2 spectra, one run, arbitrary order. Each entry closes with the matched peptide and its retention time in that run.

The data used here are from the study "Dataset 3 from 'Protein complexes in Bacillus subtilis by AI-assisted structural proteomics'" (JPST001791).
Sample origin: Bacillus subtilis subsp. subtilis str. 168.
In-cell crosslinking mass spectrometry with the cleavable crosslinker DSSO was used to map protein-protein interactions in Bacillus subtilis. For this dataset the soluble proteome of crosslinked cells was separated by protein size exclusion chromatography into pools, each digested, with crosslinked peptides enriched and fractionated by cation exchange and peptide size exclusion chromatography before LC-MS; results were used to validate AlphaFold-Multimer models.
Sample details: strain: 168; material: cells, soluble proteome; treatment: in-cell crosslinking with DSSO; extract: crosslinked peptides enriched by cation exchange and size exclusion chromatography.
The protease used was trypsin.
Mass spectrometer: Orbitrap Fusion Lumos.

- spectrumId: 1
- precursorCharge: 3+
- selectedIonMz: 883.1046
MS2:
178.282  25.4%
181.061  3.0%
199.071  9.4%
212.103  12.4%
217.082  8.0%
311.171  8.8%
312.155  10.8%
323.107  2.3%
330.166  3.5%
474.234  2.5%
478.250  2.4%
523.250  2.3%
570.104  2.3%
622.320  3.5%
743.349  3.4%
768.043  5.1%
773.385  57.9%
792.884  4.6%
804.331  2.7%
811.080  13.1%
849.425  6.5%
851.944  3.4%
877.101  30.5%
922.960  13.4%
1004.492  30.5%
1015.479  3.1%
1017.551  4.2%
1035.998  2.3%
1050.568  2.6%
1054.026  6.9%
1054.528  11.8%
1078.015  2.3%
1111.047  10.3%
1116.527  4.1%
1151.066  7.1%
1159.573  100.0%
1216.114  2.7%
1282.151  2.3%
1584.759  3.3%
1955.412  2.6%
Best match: ESIPNVYFIVNQIDRHDETETK
Probability correct: 99%
Ions assigned: b2-H2O = 199.07, int PN = 212.10, b2 = 217.08, int PNV = 311.17, b3-H2O = 312.16, b3 = 330.17, int PNVY = 474.23, y4 = 478.25, b5-H2O = 523.25, b6-H2O = 622.32, y12^2 = 743.35, y19^3 = 773.39, y13^2 = 792.88, y20^3 = 811.08, y14^2 = 849.43, p-H2O^3 = 877.10, y15^2 = 922.96, y16^2 = 1004.49, y8 = 1015.48, y17^2 = 1054.03, y17^2+i = 1054.53, y18^2 = 1111.05, y19-NH3^2 = 1151.07, y19^2 = 1159.57, y20^2 = 1216.11, y13 = 1584.76
Eluted at 69.6 min

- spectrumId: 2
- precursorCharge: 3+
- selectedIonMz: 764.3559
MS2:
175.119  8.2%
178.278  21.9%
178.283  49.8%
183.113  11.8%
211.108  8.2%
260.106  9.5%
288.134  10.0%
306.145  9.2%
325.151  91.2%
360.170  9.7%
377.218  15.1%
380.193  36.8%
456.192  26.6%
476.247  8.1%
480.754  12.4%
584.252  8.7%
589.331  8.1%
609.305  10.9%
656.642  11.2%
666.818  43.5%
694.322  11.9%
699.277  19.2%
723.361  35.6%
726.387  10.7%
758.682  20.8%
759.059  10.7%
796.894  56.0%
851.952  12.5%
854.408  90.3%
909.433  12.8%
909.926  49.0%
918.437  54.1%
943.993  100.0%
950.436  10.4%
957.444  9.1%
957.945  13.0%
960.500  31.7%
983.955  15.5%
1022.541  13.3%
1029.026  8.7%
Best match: (-17.03)-QVNMQDFLDQEPHHLSGGQK
Probability correct: 99%
Ions assigned: a2 = 183.11, b2 = 211.11, int MQ = 260.11, b3 = 325.15, b4 = 456.19, y5 = 476.25, y9^2 = 480.75, b5 = 584.25, y6 = 589.33, y11^2 = 609.31, y12^2 = 666.82, y18^3 = 694.32, b6 = 699.28, y13^2 = 723.36, y7 = 726.39, p-NH3^3 = 758.68, y14^2 = 796.89, y15^2 = 854.41, y16-H2O^2 = 909.43, y16-NH3^2 = 909.93, y16^2 = 918.44, y9 = 960.50, y17^2 = 983.96
Eluted at 58.1 min